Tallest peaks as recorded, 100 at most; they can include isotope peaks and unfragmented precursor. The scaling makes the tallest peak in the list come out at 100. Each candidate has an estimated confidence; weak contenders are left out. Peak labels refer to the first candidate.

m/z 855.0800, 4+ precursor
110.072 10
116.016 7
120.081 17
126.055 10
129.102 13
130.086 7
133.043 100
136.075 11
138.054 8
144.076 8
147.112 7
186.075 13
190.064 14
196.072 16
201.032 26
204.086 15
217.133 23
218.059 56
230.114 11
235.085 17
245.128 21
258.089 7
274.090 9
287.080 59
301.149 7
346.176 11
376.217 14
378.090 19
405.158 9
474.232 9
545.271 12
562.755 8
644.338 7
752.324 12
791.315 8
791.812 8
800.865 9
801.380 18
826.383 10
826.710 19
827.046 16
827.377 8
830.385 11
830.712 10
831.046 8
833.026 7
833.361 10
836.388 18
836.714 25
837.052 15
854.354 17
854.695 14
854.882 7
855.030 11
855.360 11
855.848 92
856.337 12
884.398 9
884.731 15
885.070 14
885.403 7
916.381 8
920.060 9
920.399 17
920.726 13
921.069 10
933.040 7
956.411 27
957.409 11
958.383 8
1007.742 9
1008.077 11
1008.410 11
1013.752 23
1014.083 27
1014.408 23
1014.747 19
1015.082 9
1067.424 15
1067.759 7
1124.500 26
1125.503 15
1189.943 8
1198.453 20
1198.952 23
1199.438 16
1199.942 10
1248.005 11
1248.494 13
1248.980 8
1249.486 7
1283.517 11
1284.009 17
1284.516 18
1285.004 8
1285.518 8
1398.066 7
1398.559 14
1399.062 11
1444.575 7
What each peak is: 110.072 is H immonium, 120.081 is F immonium, 129.102 is y1-H2O, 130.086 is y1-NH3, 133.043 is C(cam) immonium, 147.112 is y1, 190.064 is a2, 218.059 is b2, 346.176 is internal PFT, 376.217 is y3, 378.090 is b3, 405.158 is internal C[+57.0215]PF, 474.232 is internal PAGFT, 562.755 is y10++, 752.324 is y6, 791.315 is y13++, 791.812 is y13++ M+1, 916.381 is y15++, 956.411 is y8, 957.409 is y8 M+1, 1067.424 is y26+++, 1067.759 is y26+++ M+1, 1124.500 is y10, 1125.503 is y10 M+1, 1189.943 is y19-NH3++, 1198.453 is y19++, 1198.952 is y19++ M+1, 1283.517 is y21++, 1284.009 is y21++ M+1, 1284.516 is y21++ M+2, 1398.559 is y23++, 1399.062 is y23++ M+1, 1444.575 is y12
Top candidate: GC[+57.0215]C[+57.0215]PFTQ[+0.9840]AVC[+57.0215]C[+57.0215]EDHIHC[+57.0215]C[+57.0215]PAGFTC[+57.0215]DTQK
Estimated probability: 85%
Runners-up: GC[+57.0215]C[+57.0215]PFTQAVC[+57.0215]C[+57.0215]EDHIHC[+57.0215]C[+57.0215]PAGFTC[+57.0215]DTQK with an M+1 precursor, probability 15%
Modifications: carbamidomethylation on C2, carbamidomethylation on C3, deamidation on Q7, carbamidomethylation on C10, carbamidomethylation on C11, carbamidomethylation on C17, carbamidomethylation on C18 and carbamidomethylation on C24; Molecular formula: C137H205N41O48S7; Precursor mass error: +0.1 ppm; Matched intensity: 37%; Bond coverage: 13 of 27; Organism: Homo sapiens; Precursor neutral mass: 3416.291 Da; Residues the ladder does not order: G1-C2, P4-F5, T6-Q7, A8-V9, C10-D13, H14-I15, P19-A20, G21-F22, T23-D25, T26-Q27

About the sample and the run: The biological material was derived from Homo sapiens. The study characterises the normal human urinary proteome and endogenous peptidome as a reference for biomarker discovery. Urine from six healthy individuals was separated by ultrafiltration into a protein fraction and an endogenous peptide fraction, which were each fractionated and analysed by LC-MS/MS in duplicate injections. How were the ions fragmented? By HCD.